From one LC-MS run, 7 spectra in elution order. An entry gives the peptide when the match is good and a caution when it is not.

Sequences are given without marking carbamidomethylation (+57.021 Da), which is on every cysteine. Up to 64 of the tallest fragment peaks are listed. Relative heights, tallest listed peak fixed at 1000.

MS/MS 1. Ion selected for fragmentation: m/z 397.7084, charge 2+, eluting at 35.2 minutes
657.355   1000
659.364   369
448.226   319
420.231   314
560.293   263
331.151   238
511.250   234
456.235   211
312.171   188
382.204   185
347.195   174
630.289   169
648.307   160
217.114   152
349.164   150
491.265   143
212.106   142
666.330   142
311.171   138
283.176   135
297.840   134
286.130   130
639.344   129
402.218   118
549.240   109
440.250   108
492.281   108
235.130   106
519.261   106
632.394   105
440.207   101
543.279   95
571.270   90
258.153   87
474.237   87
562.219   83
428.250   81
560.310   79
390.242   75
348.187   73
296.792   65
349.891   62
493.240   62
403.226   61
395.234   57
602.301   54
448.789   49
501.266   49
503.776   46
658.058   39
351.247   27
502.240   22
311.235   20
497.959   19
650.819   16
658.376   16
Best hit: no reliable match

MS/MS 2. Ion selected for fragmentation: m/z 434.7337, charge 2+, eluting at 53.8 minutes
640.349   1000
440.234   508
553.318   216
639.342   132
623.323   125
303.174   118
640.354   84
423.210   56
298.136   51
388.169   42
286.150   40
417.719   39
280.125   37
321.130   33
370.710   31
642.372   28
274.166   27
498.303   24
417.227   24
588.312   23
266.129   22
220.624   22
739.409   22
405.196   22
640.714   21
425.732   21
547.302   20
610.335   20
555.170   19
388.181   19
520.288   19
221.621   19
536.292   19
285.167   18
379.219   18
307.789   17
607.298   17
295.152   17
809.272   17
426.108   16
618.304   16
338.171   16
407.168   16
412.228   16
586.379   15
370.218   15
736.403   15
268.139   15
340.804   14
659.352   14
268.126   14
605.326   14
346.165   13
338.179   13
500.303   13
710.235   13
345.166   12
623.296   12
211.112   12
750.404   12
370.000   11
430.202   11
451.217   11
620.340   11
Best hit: unidentified

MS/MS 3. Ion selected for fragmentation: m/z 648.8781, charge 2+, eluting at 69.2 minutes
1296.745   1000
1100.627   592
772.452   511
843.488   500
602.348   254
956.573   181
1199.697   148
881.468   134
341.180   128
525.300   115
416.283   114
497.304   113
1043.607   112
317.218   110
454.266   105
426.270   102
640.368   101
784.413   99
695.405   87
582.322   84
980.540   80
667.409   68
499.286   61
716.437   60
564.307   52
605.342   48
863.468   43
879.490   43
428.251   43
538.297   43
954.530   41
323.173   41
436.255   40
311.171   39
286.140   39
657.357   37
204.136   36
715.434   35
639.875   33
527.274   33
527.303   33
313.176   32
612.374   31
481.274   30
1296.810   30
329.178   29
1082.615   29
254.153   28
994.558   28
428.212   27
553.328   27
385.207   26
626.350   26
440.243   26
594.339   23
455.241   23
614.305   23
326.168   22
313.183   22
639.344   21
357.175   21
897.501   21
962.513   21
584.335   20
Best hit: no peptide assigned

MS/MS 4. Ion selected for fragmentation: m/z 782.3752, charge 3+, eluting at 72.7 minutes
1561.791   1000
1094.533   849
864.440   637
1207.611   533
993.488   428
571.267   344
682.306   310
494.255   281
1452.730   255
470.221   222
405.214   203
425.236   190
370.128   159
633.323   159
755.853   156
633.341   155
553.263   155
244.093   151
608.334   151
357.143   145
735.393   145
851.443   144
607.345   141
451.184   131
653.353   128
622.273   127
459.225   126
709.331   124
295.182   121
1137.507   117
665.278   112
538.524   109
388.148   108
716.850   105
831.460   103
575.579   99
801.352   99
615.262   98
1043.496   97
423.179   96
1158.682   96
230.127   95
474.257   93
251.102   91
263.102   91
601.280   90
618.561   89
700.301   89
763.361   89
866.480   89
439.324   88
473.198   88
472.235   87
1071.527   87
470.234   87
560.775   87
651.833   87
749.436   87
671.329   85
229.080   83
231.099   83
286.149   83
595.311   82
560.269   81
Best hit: unidentified

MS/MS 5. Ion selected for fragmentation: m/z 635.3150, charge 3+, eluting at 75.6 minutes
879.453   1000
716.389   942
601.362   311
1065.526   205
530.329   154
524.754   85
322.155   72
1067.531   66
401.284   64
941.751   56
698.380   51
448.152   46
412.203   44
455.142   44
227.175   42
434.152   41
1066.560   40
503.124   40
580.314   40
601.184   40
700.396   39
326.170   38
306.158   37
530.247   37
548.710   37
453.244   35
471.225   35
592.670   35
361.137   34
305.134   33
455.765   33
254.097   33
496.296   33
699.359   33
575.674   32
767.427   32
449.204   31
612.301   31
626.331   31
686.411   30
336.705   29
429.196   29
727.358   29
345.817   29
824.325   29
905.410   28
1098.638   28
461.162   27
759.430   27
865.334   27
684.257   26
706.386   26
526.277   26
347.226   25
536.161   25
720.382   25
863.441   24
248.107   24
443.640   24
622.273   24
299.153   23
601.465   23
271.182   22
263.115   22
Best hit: no reliable match

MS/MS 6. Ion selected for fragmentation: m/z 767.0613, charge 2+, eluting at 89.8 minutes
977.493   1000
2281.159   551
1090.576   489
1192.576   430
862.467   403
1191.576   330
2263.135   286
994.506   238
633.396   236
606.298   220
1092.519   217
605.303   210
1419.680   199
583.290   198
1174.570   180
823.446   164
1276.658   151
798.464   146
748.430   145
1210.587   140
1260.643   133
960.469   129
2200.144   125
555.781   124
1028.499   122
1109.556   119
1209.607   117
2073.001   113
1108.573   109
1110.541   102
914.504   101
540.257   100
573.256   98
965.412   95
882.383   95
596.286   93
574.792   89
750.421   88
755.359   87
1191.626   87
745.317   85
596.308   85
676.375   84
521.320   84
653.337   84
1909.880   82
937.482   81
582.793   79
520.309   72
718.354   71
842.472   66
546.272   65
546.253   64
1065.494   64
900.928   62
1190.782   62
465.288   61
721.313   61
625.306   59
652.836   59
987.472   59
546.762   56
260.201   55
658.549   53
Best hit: not identified
Seems to contain ions of: IITHPNFNGNTLDNDIM[Oxidation]LIK (3+), giving y5 = 633.396, b6 = 676.375, y6 = 748.430, b7 = 823.446, y7 = 862.467, y8 = 977.493, b9 = 994.506, y9 = 1090.576, y10 = 1191.626, b11 = 1209.607, y18 = 2073.001

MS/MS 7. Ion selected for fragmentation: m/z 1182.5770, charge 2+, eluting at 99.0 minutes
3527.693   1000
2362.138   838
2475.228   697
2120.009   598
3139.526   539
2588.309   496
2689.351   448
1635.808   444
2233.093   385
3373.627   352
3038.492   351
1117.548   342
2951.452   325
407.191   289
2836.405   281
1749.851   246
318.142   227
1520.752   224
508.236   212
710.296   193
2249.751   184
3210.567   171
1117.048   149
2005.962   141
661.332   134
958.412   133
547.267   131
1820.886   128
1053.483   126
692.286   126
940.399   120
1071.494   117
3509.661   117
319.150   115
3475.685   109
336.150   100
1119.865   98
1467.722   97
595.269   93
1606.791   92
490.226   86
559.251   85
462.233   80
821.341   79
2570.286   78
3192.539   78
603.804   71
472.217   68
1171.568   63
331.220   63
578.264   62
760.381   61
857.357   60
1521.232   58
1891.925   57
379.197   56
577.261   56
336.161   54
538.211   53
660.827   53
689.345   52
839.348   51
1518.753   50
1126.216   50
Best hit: not identified

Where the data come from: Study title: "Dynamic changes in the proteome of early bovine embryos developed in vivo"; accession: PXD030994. The origin of the sample is Bos taurus. The proteins underwent trypsin digestion. Spectra from timsTOF Pro.